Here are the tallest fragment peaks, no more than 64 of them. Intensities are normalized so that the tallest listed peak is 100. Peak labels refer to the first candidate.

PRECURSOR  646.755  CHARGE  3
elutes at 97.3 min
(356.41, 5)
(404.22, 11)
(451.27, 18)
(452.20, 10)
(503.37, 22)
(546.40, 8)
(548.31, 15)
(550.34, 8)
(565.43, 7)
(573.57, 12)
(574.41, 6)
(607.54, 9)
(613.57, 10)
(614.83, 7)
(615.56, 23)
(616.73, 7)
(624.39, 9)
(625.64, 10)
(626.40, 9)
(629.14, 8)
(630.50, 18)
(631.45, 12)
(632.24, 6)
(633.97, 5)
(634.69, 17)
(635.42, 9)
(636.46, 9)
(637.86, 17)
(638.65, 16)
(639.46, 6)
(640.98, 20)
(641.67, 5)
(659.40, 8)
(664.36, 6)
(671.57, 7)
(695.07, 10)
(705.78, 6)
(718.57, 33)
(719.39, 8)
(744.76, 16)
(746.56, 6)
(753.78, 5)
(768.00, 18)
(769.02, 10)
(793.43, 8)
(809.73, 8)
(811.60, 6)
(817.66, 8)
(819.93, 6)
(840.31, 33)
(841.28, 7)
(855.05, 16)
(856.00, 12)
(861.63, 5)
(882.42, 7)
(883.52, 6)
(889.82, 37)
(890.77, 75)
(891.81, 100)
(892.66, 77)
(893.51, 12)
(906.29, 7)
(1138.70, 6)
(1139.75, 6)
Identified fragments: y1 at 451.27; y2 at 550.34; y3 at 664.36; y4 at 793.43; y5^2 at 613.57; y7^2 at 718.57; y8^2 at 768.00; b1 at 404.22; b2 at 503.37; b5^2 at 573.57; b6^2 at 637.86; b7^2 at 695.07; b8^2 at 744.76; prec-H2O^3 at 640.98
Candidates, best first:
* (tmtpro)-VVPLK(tmtpro)ENVK(tmtpro) [near certain, 99%]
Calculated monoisotopic mass: 1937.2495 Da
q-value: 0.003
Source protein: E3 ubiquitin-protein ligase MYCBP2 (MYCBP2, O75592)
Location: 1820-1828

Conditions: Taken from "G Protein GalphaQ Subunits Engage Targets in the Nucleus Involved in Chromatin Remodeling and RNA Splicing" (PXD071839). Sample: Homo sapiens. Recorded for this sample: strain: HEK293A; material: cells; extract: streptavidin pulldown of biotinylated proteins; multiplexed conditions: Galphaq(Q209L)-TurboID, Galphaq(wild type)-TurboID, TurboID-CaaX control. The peptides result from digestion with trypsin. Recorded with CID fragmentation (instrument: Orbitrap Fusion). Expect fragment mass errors of up to 0.5 m/z.